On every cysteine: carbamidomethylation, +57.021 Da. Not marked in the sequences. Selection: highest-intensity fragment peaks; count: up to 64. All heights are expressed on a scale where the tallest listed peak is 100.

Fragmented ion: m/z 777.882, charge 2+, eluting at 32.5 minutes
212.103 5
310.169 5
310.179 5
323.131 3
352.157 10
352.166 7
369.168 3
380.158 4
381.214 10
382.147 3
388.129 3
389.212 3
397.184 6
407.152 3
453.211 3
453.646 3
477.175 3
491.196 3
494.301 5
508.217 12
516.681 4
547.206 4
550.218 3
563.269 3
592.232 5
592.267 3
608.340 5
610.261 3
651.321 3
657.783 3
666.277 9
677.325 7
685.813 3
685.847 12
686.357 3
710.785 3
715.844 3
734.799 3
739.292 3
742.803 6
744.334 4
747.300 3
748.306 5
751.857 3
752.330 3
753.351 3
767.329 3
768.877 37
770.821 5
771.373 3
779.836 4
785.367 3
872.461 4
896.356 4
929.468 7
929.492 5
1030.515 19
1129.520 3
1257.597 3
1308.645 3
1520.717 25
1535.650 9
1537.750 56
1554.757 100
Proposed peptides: {"QGPNQTGTYNLAYK": "99%"}
Mods: none | Intensity explained: 45% | Bonds covered: 8 of 13 | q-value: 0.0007 | Protein: Outer membrane receptor for ferrienterochelin and colicins (SAMN05444388_103236, A0A1M5KW87) | Protein positions: 352-365 | Precursor neutral mass: 1553.749 Da | Order not shown by the fragments: Q1-N4, T8-Y9, Y13-K14
Labelled peaks: y2 +YK 310.179, y3 +A 381.214, y4 +L 494.301, y5 +N 608.340, y7 +TY 872.461, y8 +G 929.468, y9 +T 1030.515, b4 397.184, b4-NH3 380.158, b5-NH3 508.217, b7-NH3 666.277, b8-NH3 767.329, prec-H2O 2+ 768.877, prec 1554.757

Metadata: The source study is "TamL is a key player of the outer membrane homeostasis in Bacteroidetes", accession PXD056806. Sample species: Flavobacterium johnsoniae. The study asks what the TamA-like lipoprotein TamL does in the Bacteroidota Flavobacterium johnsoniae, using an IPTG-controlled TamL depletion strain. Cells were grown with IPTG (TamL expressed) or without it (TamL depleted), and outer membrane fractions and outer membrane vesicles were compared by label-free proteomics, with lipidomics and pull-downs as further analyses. Experimental condition: medium: CYE medium. Proteins were digested with trypsin. The instrument was timsTOF Pro.